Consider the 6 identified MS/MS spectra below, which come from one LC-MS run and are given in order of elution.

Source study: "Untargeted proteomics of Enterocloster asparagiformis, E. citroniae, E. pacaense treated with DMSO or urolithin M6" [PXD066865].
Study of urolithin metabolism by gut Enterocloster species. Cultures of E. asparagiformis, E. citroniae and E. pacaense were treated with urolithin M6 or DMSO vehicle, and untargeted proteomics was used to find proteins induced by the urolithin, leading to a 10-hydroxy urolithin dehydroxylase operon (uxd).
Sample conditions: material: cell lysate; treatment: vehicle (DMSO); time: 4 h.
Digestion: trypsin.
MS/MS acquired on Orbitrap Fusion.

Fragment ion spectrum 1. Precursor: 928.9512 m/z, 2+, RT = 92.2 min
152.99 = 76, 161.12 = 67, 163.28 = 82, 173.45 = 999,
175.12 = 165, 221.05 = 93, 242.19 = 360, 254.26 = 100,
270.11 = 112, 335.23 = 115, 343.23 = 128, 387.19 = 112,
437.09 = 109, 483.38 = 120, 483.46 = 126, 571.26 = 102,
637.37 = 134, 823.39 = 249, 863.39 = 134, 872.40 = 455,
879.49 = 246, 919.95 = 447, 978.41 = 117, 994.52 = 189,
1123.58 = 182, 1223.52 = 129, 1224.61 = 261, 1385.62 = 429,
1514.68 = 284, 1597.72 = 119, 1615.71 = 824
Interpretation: IKTEC[+58.0055]TEDEISYVIR
P(correct): 90%
Could also be: nothing close
Peak labels:
152.99 = 76 = unknown, 161.12 = 67 = unknown, 163.28 = 82 = unknown, 173.45 = 999 = unknown,
175.12 = 165 = y1, 221.05 = 93 = unknown, 242.19 = 360 = b2, 254.26 = 100 = unknown,
270.11 = 112 = unknown, 335.23 = 115 = unknown, 343.23 = 128 = b3, 387.19 = 112 = unknown,
437.09 = 109 = unknown, 483.38 = 120 = unknown, 483.46 = 126 = unknown, 571.26 = 102 = unknown,
637.37 = 134 = y5, 823.39 = 249 = unknown, 863.39 = 134 = b7, 872.40 = 455 = y14++,
879.49 = 246 = y7, 919.95 = 447 = precursor-H2O++, 978.41 = 117 = b8, 994.52 = 189 = y8,
1123.58 = 182 = y9, 1223.52 = 129 = unknown, 1224.61 = 261 = y10, 1385.62 = 429 = y11,
1514.68 = 284 = y12, 1597.72 = 119 = y13-H2O, 1615.71 = 824 = y13

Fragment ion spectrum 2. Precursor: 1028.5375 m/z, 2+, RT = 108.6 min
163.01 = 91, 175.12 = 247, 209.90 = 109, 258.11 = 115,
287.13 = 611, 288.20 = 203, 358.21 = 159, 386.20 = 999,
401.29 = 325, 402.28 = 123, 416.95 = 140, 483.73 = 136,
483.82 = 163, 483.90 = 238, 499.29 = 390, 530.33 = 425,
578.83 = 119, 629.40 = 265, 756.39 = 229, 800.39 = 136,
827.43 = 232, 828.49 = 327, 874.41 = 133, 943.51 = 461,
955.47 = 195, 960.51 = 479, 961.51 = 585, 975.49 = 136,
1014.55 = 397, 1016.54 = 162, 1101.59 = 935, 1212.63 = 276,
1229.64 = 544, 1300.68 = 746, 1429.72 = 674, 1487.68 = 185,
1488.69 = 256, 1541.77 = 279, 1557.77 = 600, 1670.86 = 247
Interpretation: SAQVIQEAQSADQAVELIR
P(correct): 99%
Could also be: nothing close
Peak labels:
163.01 = 91 = unknown, 175.12 = 247 = y1, 209.90 = 109 = unknown, 258.11 = 115 = int. QE,
287.13 = 611 = b3, 288.20 = 203 = y2, 358.21 = 159 = a4, 386.20 = 999 = b4,
401.29 = 325 = y3, 402.28 = 123 = unknown, 416.95 = 140 = unknown, 483.73 = 136 = unknown,
483.82 = 163 = unknown, 483.90 = 238 = unknown, 499.29 = 390 = b5, 530.33 = 425 = y4,
578.83 = 119 = unknown, 629.40 = 265 = y5, 756.39 = 229 = b7, 800.39 = 136 = unknown,
827.43 = 232 = b8, 828.49 = 327 = y7, 874.41 = 133 = unknown, 943.51 = 461 = y8,
955.47 = 195 = b9, 960.51 = 479 = unknown, 961.51 = 585 = unknown, 975.49 = 136 = unknown,
1014.55 = 397 = y9, 1016.54 = 162 = unknown, 1101.59 = 935 = y10, 1212.63 = 276 = y11-NH3,
1229.64 = 544 = y11, 1300.68 = 746 = y12, 1429.72 = 674 = y13, 1487.68 = 185 = unknown,
1488.69 = 256 = unknown, 1541.77 = 279 = unknown, 1557.77 = 600 = y14, 1670.86 = 247 = y15

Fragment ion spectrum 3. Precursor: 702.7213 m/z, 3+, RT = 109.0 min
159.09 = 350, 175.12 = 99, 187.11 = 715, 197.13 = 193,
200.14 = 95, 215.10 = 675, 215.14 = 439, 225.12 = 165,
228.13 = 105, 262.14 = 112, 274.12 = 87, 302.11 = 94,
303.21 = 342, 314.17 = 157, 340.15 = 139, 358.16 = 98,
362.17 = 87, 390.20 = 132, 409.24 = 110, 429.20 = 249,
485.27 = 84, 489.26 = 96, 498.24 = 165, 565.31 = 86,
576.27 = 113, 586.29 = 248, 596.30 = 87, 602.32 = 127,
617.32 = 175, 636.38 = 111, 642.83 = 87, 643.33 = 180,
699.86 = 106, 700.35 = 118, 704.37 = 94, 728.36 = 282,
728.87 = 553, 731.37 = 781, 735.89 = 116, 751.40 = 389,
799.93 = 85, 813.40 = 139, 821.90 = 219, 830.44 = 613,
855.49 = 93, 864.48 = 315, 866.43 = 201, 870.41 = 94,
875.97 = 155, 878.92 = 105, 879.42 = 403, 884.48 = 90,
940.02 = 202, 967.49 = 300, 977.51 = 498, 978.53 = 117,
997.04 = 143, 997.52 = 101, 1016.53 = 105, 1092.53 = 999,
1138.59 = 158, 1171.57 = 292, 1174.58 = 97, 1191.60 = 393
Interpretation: INKELKEIC[+58.0055]LLDQVYVK
P(correct): 90%
Could also be: nothing close
Peak labels:
159.09 = 350 = unknown, 175.12 = 99 = unknown, 187.11 = 715 = unknown, 197.13 = 193 = unknown,
200.14 = 95 = a2, 215.10 = 675 = unknown, 215.14 = 439 = unknown, 225.12 = 165 = unknown,
228.13 = 105 = b2, 262.14 = 112 = unknown, 274.12 = 87 = unknown, 302.11 = 94 = unknown,
303.21 = 342 = unknown, 314.17 = 157 = unknown, 340.15 = 139 = unknown, 358.16 = 98 = unknown,
362.17 = 87 = unknown, 390.20 = 132 = unknown, 409.24 = 110 = y3, 429.20 = 249 = unknown,
485.27 = 84 = b4, 489.26 = 96 = unknown, 498.24 = 165 = unknown, 565.31 = 86 = b9++,
576.27 = 113 = unknown, 586.29 = 248 = unknown, 596.30 = 87 = unknown, 602.32 = 127 = unknown,
617.32 = 175 = y10-H2O++, 636.38 = 111 = y5, 642.83 = 87 = unknown, 643.33 = 180 = unknown,
699.86 = 106 = unknown, 700.35 = 118 = unknown, 704.37 = 94 = unknown, 728.36 = 282 = unknown,
728.87 = 553 = unknown, 731.37 = 781 = unknown, 735.89 = 116 = b12++, 751.40 = 389 = y6,
799.93 = 85 = b13++, 813.40 = 139 = unknown, 821.90 = 219 = unknown, 830.44 = 613 = unknown,
855.49 = 93 = b7, 864.48 = 315 = y7, 866.43 = 201 = unknown, 870.41 = 94 = unknown,
875.97 = 155 = y14++, 878.92 = 105 = unknown, 879.42 = 403 = unknown, 884.48 = 90 = unknown,
940.02 = 202 = y15++, 967.49 = 300 = unknown, 977.51 = 498 = unknown, 978.53 = 117 = unknown,
997.04 = 143 = y16++, 997.52 = 101 = unknown, 1016.53 = 105 = unknown, 1092.53 = 999 = unknown,
1138.59 = 158 = y9, 1171.57 = 292 = unknown, 1174.58 = 97 = unknown, 1191.60 = 393 = unknown

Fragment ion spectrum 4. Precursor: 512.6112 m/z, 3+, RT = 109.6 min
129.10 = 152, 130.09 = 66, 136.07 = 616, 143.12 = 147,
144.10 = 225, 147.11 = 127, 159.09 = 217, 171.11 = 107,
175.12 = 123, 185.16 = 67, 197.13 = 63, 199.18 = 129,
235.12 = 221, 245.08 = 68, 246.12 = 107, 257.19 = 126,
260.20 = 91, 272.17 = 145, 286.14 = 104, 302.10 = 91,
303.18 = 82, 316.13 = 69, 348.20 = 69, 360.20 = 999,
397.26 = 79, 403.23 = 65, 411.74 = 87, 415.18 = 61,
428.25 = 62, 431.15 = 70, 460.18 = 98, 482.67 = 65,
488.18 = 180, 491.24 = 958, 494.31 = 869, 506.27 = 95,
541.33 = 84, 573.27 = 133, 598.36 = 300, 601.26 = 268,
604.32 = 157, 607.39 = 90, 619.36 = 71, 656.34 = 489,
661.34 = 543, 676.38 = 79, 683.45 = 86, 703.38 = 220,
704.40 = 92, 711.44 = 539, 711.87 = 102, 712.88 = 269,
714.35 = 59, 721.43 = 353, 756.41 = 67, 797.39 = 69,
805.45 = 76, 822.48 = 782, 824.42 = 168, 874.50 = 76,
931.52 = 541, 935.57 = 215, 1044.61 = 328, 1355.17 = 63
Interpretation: IGDEWITNLPHIK
P(correct): 99%
Could also be: nothing close
Peak labels:
129.10 = 152 = y1-H2O, 130.09 = 66 = y1-NH3, 136.07 = 616 = unknown, 143.12 = 147 = a2,
144.10 = 225 = unknown, 147.11 = 127 = y1, 159.09 = 217 = imm. W, 171.11 = 107 = b2,
175.12 = 123 = unknown, 185.16 = 67 = unknown, 197.13 = 63 = unknown, 199.18 = 129 = unknown,
235.12 = 221 = unknown, 245.08 = 68 = unknown, 246.12 = 107 = unknown, 257.19 = 126 = unknown,
260.20 = 91 = y2, 272.17 = 145 = unknown, 286.14 = 104 = b3, 302.10 = 91 = int. GDE,
303.18 = 82 = unknown, 316.13 = 69 = unknown, 348.20 = 69 = int. LPH, 360.20 = 999 = unknown,
397.26 = 79 = y3, 403.23 = 65 = y7-NH3++, 411.74 = 87 = y7++, 415.18 = 61 = b4,
428.25 = 62 = unknown, 431.15 = 70 = int. DEW, 460.18 = 98 = unknown, 482.67 = 65 = unknown,
488.18 = 180 = int. GDEW, 491.24 = 958 = unknown, 494.31 = 869 = y4, 506.27 = 95 = unknown,
541.33 = 84 = unknown, 573.27 = 133 = unknown, 598.36 = 300 = unknown, 601.26 = 268 = b5,
604.32 = 157 = unknown, 607.39 = 90 = y5, 619.36 = 71 = unknown, 656.34 = 489 = unknown,
661.34 = 543 = unknown, 676.38 = 79 = unknown, 683.45 = 86 = unknown, 703.38 = 220 = unknown,
704.40 = 92 = unknown, 711.44 = 539 = unknown, 711.87 = 102 = y12++, 712.88 = 269 = unknown,
714.35 = 59 = b6, 721.43 = 353 = y6, 756.41 = 67 = unknown, 797.39 = 69 = b7-H2O,
805.45 = 76 = y7-NH3, 822.48 = 782 = y7, 824.42 = 168 = unknown, 874.50 = 76 = unknown,
931.52 = 541 = unknown, 935.57 = 215 = y8, 1044.61 = 328 = unknown, 1355.17 = 63 = unknown

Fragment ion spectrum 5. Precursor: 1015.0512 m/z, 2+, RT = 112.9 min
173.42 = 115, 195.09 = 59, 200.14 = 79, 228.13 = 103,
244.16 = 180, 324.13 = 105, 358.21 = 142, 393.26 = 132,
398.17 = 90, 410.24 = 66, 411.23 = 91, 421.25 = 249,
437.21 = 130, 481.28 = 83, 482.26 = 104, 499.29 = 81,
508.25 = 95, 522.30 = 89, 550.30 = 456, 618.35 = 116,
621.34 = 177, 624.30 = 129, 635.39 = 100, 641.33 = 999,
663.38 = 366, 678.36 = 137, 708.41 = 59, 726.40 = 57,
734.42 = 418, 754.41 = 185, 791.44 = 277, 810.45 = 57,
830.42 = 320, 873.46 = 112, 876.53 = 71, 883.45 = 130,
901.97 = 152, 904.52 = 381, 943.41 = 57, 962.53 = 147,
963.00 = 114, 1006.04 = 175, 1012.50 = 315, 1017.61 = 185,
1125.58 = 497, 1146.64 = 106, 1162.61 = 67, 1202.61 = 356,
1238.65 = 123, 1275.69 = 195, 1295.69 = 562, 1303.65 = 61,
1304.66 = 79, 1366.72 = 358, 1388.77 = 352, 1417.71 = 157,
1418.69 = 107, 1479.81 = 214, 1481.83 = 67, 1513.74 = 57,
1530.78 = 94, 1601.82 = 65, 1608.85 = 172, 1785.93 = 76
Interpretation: IIGHELAGIIEEIPADNPK
P(correct): 99%
Could also be: nothing close
Peak labels:
173.42 = 115 = unknown, 195.09 = 59 = int. GH, 200.14 = 79 = unknown, 228.13 = 103 = unknown,
244.16 = 180 = y2, 324.13 = 105 = int. GHE, 358.21 = 142 = y3, 393.26 = 132 = a4,
398.17 = 90 = int. PADN, 410.24 = 66 = unknown, 411.23 = 91 = int. EIPA, 421.25 = 249 = b4,
437.21 = 130 = int. IGHE, 481.28 = 83 = unknown, 482.26 = 104 = unknown, 499.29 = 81 = unknown,
508.25 = 95 = unknown, 522.30 = 89 = a5, 550.30 = 456 = b5, 618.35 = 116 = unknown,
621.34 = 177 = unknown, 624.30 = 129 = y6-NH3, 635.39 = 100 = a6, 641.33 = 999 = y6,
663.38 = 366 = b6, 678.36 = 137 = unknown, 708.41 = 59 = unknown, 726.40 = 57 = unknown,
734.42 = 418 = b7, 754.41 = 185 = y7, 791.44 = 277 = b8, 810.45 = 57 = unknown,
830.42 = 320 = unknown, 873.46 = 112 = y16++, 876.53 = 71 = a9, 883.45 = 130 = y8,
901.97 = 152 = y17++, 904.52 = 381 = b9, 943.41 = 57 = unknown, 962.53 = 147 = unknown,
963.00 = 114 = unknown, 1006.04 = 175 = precursor-H2O++, 1012.50 = 315 = y9, 1017.61 = 185 = b10,
1125.58 = 497 = y10, 1146.64 = 106 = b11, 1162.61 = 67 = unknown, 1202.61 = 356 = unknown,
1238.65 = 123 = y11, 1275.69 = 195 = b12, 1295.69 = 562 = y12, 1303.65 = 61 = unknown,
1304.66 = 79 = unknown, 1366.72 = 358 = y13, 1388.77 = 352 = b13, 1417.71 = 157 = unknown,
1418.69 = 107 = unknown, 1479.81 = 214 = y14, 1481.83 = 67 = unknown, 1513.74 = 57 = unknown,
1530.78 = 94 = unknown, 1601.82 = 65 = unknown, 1608.85 = 172 = y15, 1785.93 = 76 = b17

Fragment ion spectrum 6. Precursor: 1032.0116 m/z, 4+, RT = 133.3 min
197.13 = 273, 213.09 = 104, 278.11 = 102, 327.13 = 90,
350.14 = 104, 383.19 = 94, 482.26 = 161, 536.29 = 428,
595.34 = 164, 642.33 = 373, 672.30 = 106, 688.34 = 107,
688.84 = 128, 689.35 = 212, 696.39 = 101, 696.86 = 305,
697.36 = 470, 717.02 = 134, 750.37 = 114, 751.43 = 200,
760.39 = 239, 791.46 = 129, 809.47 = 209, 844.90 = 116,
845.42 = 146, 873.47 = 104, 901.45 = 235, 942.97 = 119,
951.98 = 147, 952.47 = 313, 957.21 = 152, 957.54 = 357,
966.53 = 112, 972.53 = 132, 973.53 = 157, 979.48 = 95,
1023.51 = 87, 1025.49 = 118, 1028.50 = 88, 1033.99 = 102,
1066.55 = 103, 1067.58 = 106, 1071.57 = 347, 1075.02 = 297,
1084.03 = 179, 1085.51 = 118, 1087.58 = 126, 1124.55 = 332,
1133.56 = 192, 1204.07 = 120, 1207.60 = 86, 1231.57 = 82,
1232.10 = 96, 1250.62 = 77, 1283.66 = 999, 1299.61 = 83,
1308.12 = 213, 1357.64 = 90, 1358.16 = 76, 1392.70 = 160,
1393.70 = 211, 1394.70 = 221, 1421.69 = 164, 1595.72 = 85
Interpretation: NGYTHVITDRLTEMGITYTVFSDVQPDPTLANAQTGAK
P(correct): 90%
Could also be: nothing close
Peak labels:
197.13 = 273 = unknown, 213.09 = 104 = int. PD, 278.11 = 102 = b5-H2O++, 327.13 = 90 = unknown,
350.14 = 104 = int. FSD, 383.19 = 94 = unknown, 482.26 = 161 = unknown, 536.29 = 428 = y11++,
595.34 = 164 = unknown, 642.33 = 373 = y13++, 672.30 = 106 = b6, 688.34 = 107 = unknown,
688.84 = 128 = unknown, 689.35 = 212 = y7, 696.39 = 101 = unknown, 696.86 = 305 = unknown,
697.36 = 470 = y14-H2O++, 717.02 = 134 = unknown, 750.37 = 114 = unknown, 751.43 = 200 = unknown,
760.39 = 239 = y8, 791.46 = 129 = unknown, 809.47 = 209 = unknown, 844.90 = 116 = b15++,
845.42 = 146 = unknown, 873.47 = 104 = y9, 901.45 = 235 = b16++, 942.97 = 119 = b17-H2O++,
951.98 = 147 = b17++, 952.47 = 313 = unknown, 957.21 = 152 = unknown, 957.54 = 357 = unknown,
966.53 = 112 = unknown, 972.53 = 132 = unknown, 973.53 = 157 = unknown, 979.48 = 95 = unknown,
1023.51 = 87 = unknown, 1025.49 = 118 = unknown, 1028.50 = 88 = unknown, 1033.99 = 102 = unknown,
1066.55 = 103 = unknown, 1067.58 = 106 = unknown, 1071.57 = 347 = y11, 1075.02 = 297 = b19-H2O++,
1084.03 = 179 = b19++, 1085.51 = 118 = unknown, 1087.58 = 126 = unknown, 1124.55 = 332 = b20-H2O++,
1133.56 = 192 = b20++, 1204.07 = 120 = unknown, 1207.60 = 86 = unknown, 1231.57 = 82 = unknown,
1232.10 = 96 = unknown, 1250.62 = 77 = b22++, 1283.66 = 999 = y13, 1299.61 = 83 = b23-NH3++,
1308.12 = 213 = b23++, 1357.64 = 90 = b24++, 1358.16 = 76 = unknown, 1392.70 = 160 = unknown,
1393.70 = 211 = y14-H2O, 1394.70 = 221 = y14-NH3, 1421.69 = 164 = b25++, 1595.72 = 85 = unknown